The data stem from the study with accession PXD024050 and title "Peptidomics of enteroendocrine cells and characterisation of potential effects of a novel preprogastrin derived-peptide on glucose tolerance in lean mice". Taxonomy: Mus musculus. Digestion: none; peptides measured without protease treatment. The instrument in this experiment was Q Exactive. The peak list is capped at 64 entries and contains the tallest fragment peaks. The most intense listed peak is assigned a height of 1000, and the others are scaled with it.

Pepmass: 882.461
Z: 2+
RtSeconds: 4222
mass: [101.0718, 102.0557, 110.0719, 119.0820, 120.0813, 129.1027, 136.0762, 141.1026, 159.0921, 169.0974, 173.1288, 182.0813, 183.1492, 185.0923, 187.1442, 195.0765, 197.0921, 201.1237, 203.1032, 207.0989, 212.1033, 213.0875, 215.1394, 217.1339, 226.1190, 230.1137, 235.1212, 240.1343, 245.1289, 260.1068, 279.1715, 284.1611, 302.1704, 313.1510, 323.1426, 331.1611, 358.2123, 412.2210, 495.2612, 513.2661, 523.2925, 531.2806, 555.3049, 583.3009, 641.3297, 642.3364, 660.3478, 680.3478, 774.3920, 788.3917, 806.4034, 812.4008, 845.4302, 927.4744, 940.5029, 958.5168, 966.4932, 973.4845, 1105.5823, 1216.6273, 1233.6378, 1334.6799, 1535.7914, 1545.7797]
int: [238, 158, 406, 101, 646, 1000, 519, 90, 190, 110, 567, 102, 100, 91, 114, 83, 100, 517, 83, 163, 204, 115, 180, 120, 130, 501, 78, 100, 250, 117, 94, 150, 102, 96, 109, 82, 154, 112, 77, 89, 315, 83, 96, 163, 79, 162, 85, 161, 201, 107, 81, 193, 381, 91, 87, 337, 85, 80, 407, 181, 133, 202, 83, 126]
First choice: SLTQTQFLANHPFLF
How sure: firm, 99%
Mods: none
Elemental formula: C84H122N20O22
Calculated mass: 1762.9043 Da
Explained intensity: 61%
Cleavages seen: 11 of 14
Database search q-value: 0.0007
Observed mass: 1762.907 Da
Order not shown by the fragments: S1-L2, P12-F13, L14-F15
Assigned peaks: 279.1715 -> y2 | 523.2925 -> y4 | 660.3478 -> y5 | 774.3920 -> y6 | 845.4302 -> y7 | 958.5168 -> y8 | 1105.5823 -> y9 | 1233.6378 -> y10 | 1334.6799 -> y11 | 201.1237 -> b2 | 302.1704 -> b3 | 531.2806 -> b5 | 806.4034 -> b7 | 1216.6273 -> y10-NH3 | 1545.7797 -> y13-H2O | 284.1611 -> b3-H2O | 412.2210 -> b4-H2O | 513.2661 -> b5-H2O | 641.3297 -> b6-H2O | 788.3917 -> b7-H2O | 973.4845 -> b9-NH3 | 173.1288 -> a2 | 187.1442 -> internal LT-CO | 212.1033 -> internal TQ-H2O | 215.1394 -> internal LT | 217.1339 -> internal PF-CO | 230.1137 -> internal TQ | 245.1289 -> internal PF | 313.1510 -> internal TQT-H2O | 331.1611 -> internal TQT | 358.2123 -> internal PFL | 101.0718 -> imm(Q) | 110.0719 -> imm(H) | 120.0813 -> imm(F)